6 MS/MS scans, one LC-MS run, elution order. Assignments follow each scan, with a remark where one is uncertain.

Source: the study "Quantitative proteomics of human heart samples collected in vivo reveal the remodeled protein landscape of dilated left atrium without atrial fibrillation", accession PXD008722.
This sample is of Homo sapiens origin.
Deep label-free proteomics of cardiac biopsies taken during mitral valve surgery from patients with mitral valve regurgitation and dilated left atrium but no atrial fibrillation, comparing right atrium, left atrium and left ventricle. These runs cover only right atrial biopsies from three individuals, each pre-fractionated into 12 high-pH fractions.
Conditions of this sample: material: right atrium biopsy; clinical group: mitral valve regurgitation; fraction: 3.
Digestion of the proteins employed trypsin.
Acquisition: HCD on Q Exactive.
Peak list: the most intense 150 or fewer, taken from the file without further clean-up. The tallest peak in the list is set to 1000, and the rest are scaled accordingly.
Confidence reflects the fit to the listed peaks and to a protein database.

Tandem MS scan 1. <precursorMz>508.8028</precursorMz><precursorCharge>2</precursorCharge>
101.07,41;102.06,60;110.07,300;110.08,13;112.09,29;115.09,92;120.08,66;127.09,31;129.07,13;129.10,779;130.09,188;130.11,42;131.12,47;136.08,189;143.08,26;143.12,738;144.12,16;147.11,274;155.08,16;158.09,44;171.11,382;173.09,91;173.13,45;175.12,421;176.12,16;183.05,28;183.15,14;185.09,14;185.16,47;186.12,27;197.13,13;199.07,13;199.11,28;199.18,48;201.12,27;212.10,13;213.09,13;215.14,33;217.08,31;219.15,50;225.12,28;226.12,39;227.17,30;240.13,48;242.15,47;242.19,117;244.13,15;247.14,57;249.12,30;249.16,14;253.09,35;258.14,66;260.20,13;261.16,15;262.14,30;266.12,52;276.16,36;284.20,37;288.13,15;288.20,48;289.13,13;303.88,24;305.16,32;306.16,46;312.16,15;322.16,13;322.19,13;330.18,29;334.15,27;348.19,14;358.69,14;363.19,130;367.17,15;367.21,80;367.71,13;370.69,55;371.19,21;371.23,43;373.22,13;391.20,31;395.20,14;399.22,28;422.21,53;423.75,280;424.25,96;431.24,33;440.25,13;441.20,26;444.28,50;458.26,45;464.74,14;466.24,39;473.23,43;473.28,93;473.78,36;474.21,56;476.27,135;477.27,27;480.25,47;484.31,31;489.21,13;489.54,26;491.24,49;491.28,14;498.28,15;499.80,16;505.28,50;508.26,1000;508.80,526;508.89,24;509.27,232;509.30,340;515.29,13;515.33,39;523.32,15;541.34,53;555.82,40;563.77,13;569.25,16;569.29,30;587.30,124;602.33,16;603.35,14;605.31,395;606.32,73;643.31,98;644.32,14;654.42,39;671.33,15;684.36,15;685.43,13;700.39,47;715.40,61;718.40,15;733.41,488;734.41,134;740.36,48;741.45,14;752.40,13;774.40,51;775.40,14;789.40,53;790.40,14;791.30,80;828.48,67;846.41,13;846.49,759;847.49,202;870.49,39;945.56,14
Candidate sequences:
  AVLKELSEK (99%)
Mods: none
Organism: Homo sapiens
Fragment annotation: 102.06 (Imm-E), 129.10 (y1-H2O), 130.09 (y1-NH3), 130.11 (y1-H2O isotope), 143.12 (a2), 144.12 (a2 isotope), 147.11 (y1), 171.11 (b2), 173.13 (internal LS-CO), 199.07 (internal SE-H2O), 201.12 (internal LS), 217.08 (internal SE), 242.19 (internal LK), 258.14 (y2-H2O), 276.16 (y2), 284.20 (b3), 358.69 (y6-NH3²⁺), 363.19 (y3), 367.21 (y6²⁺), 367.71 (y6²⁺ isotope), 371.23 (b7²⁺), 423.75 (y7²⁺), 424.25 (y7²⁺ isotope), 458.26 (y4-H2O), 473.28 (y8²⁺), 473.78 (y8²⁺ isotope), 476.27 (y4), 477.27 (y4 isotope), 484.31 (internal LKEL), 499.80 (precursor-H2O²⁺), 508.80 (precursor²⁺), 509.30 (precursor²⁺ isotope), 523.32 (b5-H2O), 541.34 (b5), 587.30 (y5-H2O), 605.31 (y5), 606.32 (y5 isotope), 654.42 (b6), 715.40 (y6-H2O), 733.41 (y6), 734.41 (y6 isotope), 741.45 (b7), 828.48 (y7-H2O), 846.49 (y7), 847.49 (y7 isotope), 870.49 (b8), 945.56 (y8)

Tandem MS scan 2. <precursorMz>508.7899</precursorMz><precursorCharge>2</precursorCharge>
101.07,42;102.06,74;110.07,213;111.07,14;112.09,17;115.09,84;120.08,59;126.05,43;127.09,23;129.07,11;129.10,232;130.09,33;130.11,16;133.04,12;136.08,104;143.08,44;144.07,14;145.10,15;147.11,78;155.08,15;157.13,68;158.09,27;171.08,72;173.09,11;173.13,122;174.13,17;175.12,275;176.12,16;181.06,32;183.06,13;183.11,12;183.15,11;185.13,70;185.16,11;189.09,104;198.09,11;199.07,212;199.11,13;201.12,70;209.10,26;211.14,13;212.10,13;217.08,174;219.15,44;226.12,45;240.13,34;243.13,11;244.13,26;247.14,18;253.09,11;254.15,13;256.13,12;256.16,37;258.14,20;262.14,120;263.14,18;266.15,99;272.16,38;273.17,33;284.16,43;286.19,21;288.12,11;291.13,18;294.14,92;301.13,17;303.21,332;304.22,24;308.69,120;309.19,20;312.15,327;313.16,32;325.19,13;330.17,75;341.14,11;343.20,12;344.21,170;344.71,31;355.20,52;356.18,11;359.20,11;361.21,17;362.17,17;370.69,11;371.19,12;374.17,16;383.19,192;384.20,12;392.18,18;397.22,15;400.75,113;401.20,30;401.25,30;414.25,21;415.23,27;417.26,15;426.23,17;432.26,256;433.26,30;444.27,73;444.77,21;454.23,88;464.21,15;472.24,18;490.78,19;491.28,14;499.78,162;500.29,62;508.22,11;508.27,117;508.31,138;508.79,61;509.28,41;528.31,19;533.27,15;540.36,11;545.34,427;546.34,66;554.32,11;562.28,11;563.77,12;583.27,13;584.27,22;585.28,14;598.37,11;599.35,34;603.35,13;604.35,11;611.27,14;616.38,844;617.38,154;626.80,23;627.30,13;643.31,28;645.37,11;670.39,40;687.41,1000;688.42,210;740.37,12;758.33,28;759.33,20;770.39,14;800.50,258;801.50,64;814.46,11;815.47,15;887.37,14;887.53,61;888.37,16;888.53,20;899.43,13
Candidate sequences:
  ESLAAIEKR (99%)
Mods: none
Fragment annotation: 102.06 (a1), 112.09 (Imm-R-NH3), 115.09 (internal AA-CO), 143.08 (internal AA), 157.13 (internal LA-CO), 158.09 (y1-NH3), 173.13 (internal SL-CO), 174.13 (internal SL-CO isotope), 175.12 (y1), 176.12 (y1 isotope), 183.11 (internal SL-H2O), 185.13 (internal LA), 189.09 (a2), 199.07 (b2-H2O), 201.12 (internal SL), 217.08 (b2), 240.13 (internal EK-H2O), 243.13 (internal IE), 254.15 (internal SLA-H2O), 256.16 (internal LAA), 258.14 (internal EK), 272.16 (internal SLA), 273.17 (y4²⁺), 286.19 (y2-NH3), 303.21 (y2), 304.22 (y2 isotope), 308.69 (y5²⁺), 309.19 (y5²⁺ isotope), 312.15 (b3-H2O), 313.16 (b3-H2O isotope), 330.17 (b3), 343.20 (internal SLAA), 344.21 (y6²⁺), 344.71 (y6²⁺ isotope), 383.19 (b4-H2O), 384.20 (b4-H2O isotope), 400.75 (y7²⁺), 401.20 (b4), 401.25 (y7²⁺ isotope), 414.25 (y3-H2O), 415.23 (y3-NH3), 432.26 (y3), 433.26 (y3 isotope), 444.27 (y8²⁺), 444.77 (y8²⁺ isotope), 454.23 (b5-H2O), 472.24 (b5), 499.78 (precursor-H2O²⁺), 500.29 (precursor-H2O²⁺ isotope), 508.79 (precursor²⁺), 528.31 (y4-NH3), 545.34 (y4), 546.34 (y4 isotope), 598.37 (y5-H2O), 599.35 (y5-NH3), 616.38 (y5), 617.38 (y5 isotope), 670.39 (y6-NH3), 687.41 (y6), 688.42 (y6 isotope), 800.50 (y7), 801.50 (y7 isotope), 887.53 (y8), 888.53 (y8 isotope)

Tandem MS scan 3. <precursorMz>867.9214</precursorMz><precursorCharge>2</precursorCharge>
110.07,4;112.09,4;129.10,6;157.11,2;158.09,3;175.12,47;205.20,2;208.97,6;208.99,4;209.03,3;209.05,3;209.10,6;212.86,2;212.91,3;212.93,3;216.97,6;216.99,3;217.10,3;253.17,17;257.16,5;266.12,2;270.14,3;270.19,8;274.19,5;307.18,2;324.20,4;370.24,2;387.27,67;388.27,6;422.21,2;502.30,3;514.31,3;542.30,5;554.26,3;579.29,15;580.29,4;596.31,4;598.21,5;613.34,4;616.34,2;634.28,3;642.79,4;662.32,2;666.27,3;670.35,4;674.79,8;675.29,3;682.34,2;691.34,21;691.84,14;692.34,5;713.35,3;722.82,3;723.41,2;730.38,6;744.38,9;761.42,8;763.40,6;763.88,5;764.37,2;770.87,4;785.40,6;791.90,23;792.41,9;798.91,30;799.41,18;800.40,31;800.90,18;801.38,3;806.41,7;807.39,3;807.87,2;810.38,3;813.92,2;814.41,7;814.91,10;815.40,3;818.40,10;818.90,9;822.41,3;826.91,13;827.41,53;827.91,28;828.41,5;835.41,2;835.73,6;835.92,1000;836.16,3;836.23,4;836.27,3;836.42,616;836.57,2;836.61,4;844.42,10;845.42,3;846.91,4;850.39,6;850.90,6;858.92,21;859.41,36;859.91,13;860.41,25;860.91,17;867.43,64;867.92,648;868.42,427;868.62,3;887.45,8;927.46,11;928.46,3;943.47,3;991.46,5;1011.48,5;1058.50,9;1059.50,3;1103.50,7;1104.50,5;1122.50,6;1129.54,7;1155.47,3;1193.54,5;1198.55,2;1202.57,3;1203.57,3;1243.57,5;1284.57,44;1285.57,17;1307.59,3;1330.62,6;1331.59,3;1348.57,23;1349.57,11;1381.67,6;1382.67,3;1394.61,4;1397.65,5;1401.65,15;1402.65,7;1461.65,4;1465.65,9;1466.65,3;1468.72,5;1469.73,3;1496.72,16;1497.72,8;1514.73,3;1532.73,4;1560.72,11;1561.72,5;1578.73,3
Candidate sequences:
  LRASNAM(ox)MNNNDLVR (30%)
  LRASNAMM(ox)NNNDLVR (30%)
  something unlisted (40%)
Positional isomers that this scan does not fully resolve.
Fragment annotation (top candidate): 112.09 (Imm-R-NH3), 157.11 (y1-H2O), 158.09 (y1-NH3), 175.12 (y1), 253.17 (b2-NH3), 257.16 (y2-NH3), 270.19 (b2), 274.19 (y2), 324.20 (b3-NH3), 370.24 (y3-NH3), 387.27 (y3), 388.27 (y3 isotope), 502.30 (y4), 514.31 (a5), 542.30 (b5), 596.31 (b6-NH3), 613.34 (b6), 616.34 (y5), 666.27 (b12-NH3²⁺), 674.79 (b12²⁺), 675.29 (b12²⁺ isotope), 713.35 (y6-NH3), 722.82 (b13-NH3²⁺), 730.38 (y6), 835.92 (precursor-CH4SO²⁺), 844.42 (y7), 845.42 (y7 isotope), 858.92 (precursor-H2O²⁺), 859.41 (precursor-NH3²⁺), 859.91 (precursor-NH3²⁺ isotope), 860.41 (precursor-NH3²⁺ 2nd isotope), 860.91 (precursor-NH3²⁺ 3rd isotope), 867.92 (precursor²⁺), 868.42 (precursor²⁺ isotope), 1058.50 (y9-CH4SO), 1059.50 (y9-CH4SO isotope), 1122.50 (y9), 1129.54 (y10-CH4SO), 1193.54 (y10), 1243.57 (y11-CH4SO), 1284.57 (b12-CH4SO), 1285.57 (b12-CH4SO isotope), 1307.59 (y11), 1348.57 (b12), 1349.57 (b12 isotope), 1394.61 (y12), 1397.65 (b13-CH4SO), 1401.65 (y13-CH4SO), 1402.65 (y13-CH4SO isotope), 1461.65 (b13), 1465.65 (y13), 1466.65 (y13 isotope), 1496.72 (b14-CH4SO), 1497.72 (b14-CH4SO isotope), 1532.73 (a14), 1560.72 (b14), 1561.72 (b14 isotope)
Probable co-eluting peptide: C(cam)GEGQVC(cam)HNLPGSYR, 2+, precursor 867.38. Ions: 579.29 (y5), 806.41 (y7), 943.47 (y8), 1103.50 (y9), 1155.47 (b10), 1202.57 (y10), 1330.62 (y11)

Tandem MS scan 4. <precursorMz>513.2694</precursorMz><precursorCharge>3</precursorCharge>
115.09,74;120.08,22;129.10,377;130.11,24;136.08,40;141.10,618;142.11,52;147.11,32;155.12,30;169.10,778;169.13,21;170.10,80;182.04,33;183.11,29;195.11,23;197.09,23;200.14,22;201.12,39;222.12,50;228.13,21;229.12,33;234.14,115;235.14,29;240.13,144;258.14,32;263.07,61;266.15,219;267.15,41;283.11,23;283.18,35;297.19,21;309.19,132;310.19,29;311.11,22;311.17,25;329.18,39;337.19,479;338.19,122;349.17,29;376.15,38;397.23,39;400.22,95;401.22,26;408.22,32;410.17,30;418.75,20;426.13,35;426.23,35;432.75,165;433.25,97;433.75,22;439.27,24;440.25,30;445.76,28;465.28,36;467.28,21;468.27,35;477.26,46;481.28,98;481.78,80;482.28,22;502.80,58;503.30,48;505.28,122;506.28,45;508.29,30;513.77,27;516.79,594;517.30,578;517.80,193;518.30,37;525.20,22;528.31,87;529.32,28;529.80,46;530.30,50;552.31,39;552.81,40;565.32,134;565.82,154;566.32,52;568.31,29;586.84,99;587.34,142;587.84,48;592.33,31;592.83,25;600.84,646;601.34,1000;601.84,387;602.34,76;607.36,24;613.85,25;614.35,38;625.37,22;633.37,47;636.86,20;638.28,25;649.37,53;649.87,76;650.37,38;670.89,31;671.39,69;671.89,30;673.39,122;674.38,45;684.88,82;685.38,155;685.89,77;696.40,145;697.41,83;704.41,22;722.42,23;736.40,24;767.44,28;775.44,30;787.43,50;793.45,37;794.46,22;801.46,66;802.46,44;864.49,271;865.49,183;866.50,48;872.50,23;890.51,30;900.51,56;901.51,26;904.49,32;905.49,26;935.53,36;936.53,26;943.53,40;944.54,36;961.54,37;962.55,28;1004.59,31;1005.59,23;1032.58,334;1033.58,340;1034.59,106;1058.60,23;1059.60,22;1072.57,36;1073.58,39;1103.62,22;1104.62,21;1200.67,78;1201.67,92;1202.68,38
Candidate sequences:
  LDM(ox)YVLNPVKDSK (90%)
Mods: oxidation on M3
Organism: Homo sapiens
Fragment annotation: 129.10 (y1-H2O), 130.11 (y1-H2O isotope), 136.08 (Imm-Y), 147.11 (y1), 201.12 (a2), 229.12 (b2), 234.14 (y2), 349.17 (y3), 376.15 (b3), 477.26 (y4), 638.28 (b5), 673.39 (y6), 674.38 (y6 isotope), 787.43 (y7), 900.51 (y8), 901.51 (y8 isotope)

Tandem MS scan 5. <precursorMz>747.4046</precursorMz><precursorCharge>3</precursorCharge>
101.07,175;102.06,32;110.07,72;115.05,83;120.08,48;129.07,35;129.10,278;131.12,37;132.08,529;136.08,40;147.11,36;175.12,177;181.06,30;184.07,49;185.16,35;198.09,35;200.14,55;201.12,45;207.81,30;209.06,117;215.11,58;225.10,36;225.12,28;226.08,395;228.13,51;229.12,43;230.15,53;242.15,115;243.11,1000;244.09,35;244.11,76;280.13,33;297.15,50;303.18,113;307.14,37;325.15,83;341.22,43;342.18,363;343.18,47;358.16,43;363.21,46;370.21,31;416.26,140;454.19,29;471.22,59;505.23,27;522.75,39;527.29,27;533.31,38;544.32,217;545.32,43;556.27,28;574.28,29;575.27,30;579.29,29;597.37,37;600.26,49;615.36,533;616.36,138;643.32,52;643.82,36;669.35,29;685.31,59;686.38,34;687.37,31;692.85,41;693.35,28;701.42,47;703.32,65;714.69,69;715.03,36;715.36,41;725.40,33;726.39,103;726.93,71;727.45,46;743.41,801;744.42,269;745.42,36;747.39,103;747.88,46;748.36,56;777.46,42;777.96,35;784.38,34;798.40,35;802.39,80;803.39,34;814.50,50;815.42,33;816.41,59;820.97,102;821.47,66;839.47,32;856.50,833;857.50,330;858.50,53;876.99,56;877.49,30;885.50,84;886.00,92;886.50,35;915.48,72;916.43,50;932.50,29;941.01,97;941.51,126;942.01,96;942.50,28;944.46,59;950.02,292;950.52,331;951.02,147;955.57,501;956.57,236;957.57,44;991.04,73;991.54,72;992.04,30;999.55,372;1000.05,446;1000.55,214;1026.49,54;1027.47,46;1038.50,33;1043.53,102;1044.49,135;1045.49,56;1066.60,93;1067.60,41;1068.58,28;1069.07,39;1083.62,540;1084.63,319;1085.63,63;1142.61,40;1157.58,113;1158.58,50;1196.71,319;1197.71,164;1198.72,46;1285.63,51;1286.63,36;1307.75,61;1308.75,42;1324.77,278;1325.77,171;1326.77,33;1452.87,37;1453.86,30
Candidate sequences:
  NQVEESTKQIQVLQAQLQR (99%)
Mods: none
Organism: Homo sapiens
Fragment annotation: 101.07 (Imm-Q), 102.06 (Imm-E), 175.12 (y1), 200.14 (internal QV-CO), 201.12 (internal VE-CO), 215.11 (a2), 225.10 (b2-H2O), 226.08 (b2-NH3), 228.13 (internal QV), 229.12 (internal VE), 230.15 (internal TK), 242.15 (internal QI), 243.11 (b2), 244.11 (b2 isotope), 303.18 (y2), 325.15 (b3-NH3), 341.22 (internal IQV), 342.18 (b3), 343.18 (b3 isotope), 358.16 (internal VEE), 370.21 (internal QIQ), 416.26 (y3), 454.19 (b4-NH3), 471.22 (b4), 522.75 (b9²⁺), 527.29 (y4-NH3), 544.32 (y4), 545.32 (y4 isotope), 579.29 (b10²⁺), 600.26 (b5), 615.36 (y5), 616.36 (y5 isotope), 643.32 (b11²⁺), 643.82 (b11²⁺ isotope), 692.85 (b12²⁺), 693.35 (b12²⁺ isotope), 726.39 (y6-NH3), 726.93 (y12²⁺), 743.41 (y6), 744.42 (y6 isotope), 745.42 (y6 2nd isotope), 777.46 (y13²⁺), 777.96 (y13²⁺ isotope), 820.97 (y14²⁺), 821.47 (y14²⁺ isotope), 839.47 (y7-NH3), 856.50 (y7), 857.50 (y7 isotope), 858.50 (y7 2nd isotope), 885.50 (y15²⁺), 886.00 (y15²⁺ isotope), 886.50 (y15²⁺ 2nd isotope), 916.43 (b8), 941.01 (y16-H2O²⁺), 941.51 (y16-NH3²⁺), 942.01 (y16-NH3²⁺ isotope), 942.50 (y16-NH3²⁺ 2nd isotope), 950.02 (y16²⁺), 950.52 (y16²⁺ isotope), 951.02 (y16²⁺ 2nd isotope), 955.57 (y8), 956.57 (y8 isotope), 957.57 (y8 2nd isotope), 991.04 (y17-NH3²⁺), 991.54 (y17-NH3²⁺ isotope), 992.04 (y17-NH3²⁺ 2nd isotope), 999.55 (y17²⁺), 1000.05 (y17²⁺ isotope), 1000.55 (y17²⁺ 2nd isotope), 1026.49 (b9-H2O), 1027.47 (b9-NH3), 1044.49 (b9), 1045.49 (b9 isotope), 1066.60 (y9-NH3), 1067.60 (y9-NH3 isotope), 1083.62 (y9), 1084.63 (y9 isotope), 1085.63 (y9 2nd isotope), 1157.58 (b10), 1158.58 (b10 isotope), 1196.71 (y10), 1197.71 (y10 isotope), 1198.72 (y10 2nd isotope), 1285.63 (b11), 1286.63 (b11 isotope), 1307.75 (y11-NH3), 1308.75 (y11-NH3 isotope), 1324.77 (y11), 1325.77 (y11 isotope), 1326.77 (y11 2nd isotope), 1452.87 (y12), 1453.86 (y12 isotope)

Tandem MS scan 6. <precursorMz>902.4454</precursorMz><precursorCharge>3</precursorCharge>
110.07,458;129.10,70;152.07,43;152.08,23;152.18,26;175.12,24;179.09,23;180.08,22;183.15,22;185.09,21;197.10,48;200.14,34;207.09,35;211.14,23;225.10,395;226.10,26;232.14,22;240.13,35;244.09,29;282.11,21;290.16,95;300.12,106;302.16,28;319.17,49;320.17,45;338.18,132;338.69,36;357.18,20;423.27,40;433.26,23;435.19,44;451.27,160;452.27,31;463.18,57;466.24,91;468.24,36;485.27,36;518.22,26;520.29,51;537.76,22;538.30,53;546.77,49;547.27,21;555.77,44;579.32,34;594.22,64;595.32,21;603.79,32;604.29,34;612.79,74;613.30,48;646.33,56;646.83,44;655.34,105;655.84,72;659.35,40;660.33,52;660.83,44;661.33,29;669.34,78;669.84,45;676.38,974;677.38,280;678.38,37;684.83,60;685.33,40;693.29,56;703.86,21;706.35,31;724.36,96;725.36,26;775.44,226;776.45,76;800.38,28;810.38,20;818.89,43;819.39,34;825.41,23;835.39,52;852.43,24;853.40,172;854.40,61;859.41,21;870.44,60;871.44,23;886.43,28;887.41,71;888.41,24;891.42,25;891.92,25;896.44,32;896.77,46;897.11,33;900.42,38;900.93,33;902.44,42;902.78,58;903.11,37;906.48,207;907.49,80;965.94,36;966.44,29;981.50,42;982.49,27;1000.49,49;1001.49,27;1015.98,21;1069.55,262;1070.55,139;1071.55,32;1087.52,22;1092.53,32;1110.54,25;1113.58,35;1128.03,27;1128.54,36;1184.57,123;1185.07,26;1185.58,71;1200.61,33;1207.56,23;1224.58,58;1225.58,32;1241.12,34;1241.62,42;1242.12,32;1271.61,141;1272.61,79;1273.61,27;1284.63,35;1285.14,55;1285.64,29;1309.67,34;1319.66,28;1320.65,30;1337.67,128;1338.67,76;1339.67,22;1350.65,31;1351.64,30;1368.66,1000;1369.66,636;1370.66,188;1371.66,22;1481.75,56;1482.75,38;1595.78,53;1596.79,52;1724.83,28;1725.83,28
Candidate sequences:
  HSLLSGEEKENLPSDYMVPIFSGR (99%)
Mods: none
Organism: Homo sapiens
Fragment annotation: 110.07 (Imm-H), 175.12 (y1), 183.15 (internal LP-CO), 185.09 (internal PS), 197.10 (a2), 207.09 (b2-H2O), 211.14 (internal LP), 225.10 (b2), 226.10 (b2 isotope), 232.14 (y2), 244.09 (internal EN), 282.11 (internal PSD-H2O), 300.12 (internal PSD), 319.17 (y3), 320.17 (b3-H2O), 338.18 (b3), 338.69 (y6²⁺), 357.18 (internal ENL), 423.27 (a4), 433.26 (b4-H2O), 451.27 (b4), 452.27 (b4 isotope), 463.18 (internal PSDY), 466.24 (y4), 485.27 (internal KENL), 520.29 (b5-H2O), 538.30 (b5), 546.77 (b10-H2O²⁺), 547.27 (b10-H2O²⁺ isotope), 555.77 (b10²⁺), 579.32 (y5), 594.22 (internal PSDYM), 595.32 (b6), 603.79 (b11-H2O²⁺), 604.29 (b11-NH3²⁺), 612.79 (b11²⁺), 613.30 (b11²⁺ isotope), 659.35 (y6-NH3), 660.33 (b12-H2O²⁺), 669.34 (b12²⁺), 669.84 (b12²⁺ isotope), 676.38 (y6), 677.38 (y6 isotope), 678.38 (y6 2nd isotope), 684.83 (y12²⁺), 685.33 (y12²⁺ isotope), 693.29 (internal PSDYMV), 706.35 (b7-H2O), 724.36 (b7), 725.36 (b7 isotope), 775.44 (y7), 776.45 (y7 isotope), 818.89 (b15²⁺), 819.39 (b15²⁺ isotope), 825.41 (a8), 835.39 (b8-H2O), 853.40 (b8), 854.40 (b8 isotope), 891.42 (b16-H2O²⁺), 896.44 (precursor-H2O³⁺), 896.77 (precursor-H2O³⁺ isotope), 897.11 (precursor-H2O³⁺ 2nd isotope), 900.42 (b16²⁺), 900.93 (b16²⁺ isotope), 902.44 (precursor³⁺), 902.78 (precursor³⁺ isotope), 903.11 (precursor³⁺ 2nd isotope), 906.48 (y8), 907.49 (y8 isotope), 965.94 (b17²⁺), 966.44 (b17²⁺ isotope), 981.50 (b9), 982.49 (b9 isotope), 1069.55 (y9), 1070.55 (y9 isotope), 1071.55 (y9 2nd isotope), 1092.53 (b10-H2O), 1110.54 (b10), 1128.03 (y20²⁺), 1128.54 (y20²⁺ isotope), 1184.57 (y10), 1185.58 (y10 isotope), 1207.56 (b11-NH3), 1224.58 (b11), 1225.58 (b11 isotope), 1241.12 (y22²⁺), 1241.62 (y22²⁺ isotope), 1242.12 (y22²⁺ 2nd isotope), 1271.61 (y11), 1272.61 (y11 isotope), 1273.61 (y11 2nd isotope), 1284.63 (y23²⁺), 1285.14 (y23²⁺ isotope), 1285.64 (y23²⁺ 2nd isotope), 1309.67 (a12), 1319.66 (b12-H2O), 1320.65 (b12-NH3), 1337.67 (b12), 1338.67 (b12 isotope), 1339.67 (b12 2nd isotope), 1350.65 (y12-H2O), 1351.64 (y12-H2O isotope), 1368.66 (y12), 1369.66 (y12 isotope), 1370.66 (y12 2nd isotope), 1371.66 (y12 3rd isotope), 1481.75 (y13), 1482.75 (y13 isotope), 1595.78 (y14), 1596.79 (y14 isotope), 1724.83 (y15), 1725.83 (y15 isotope)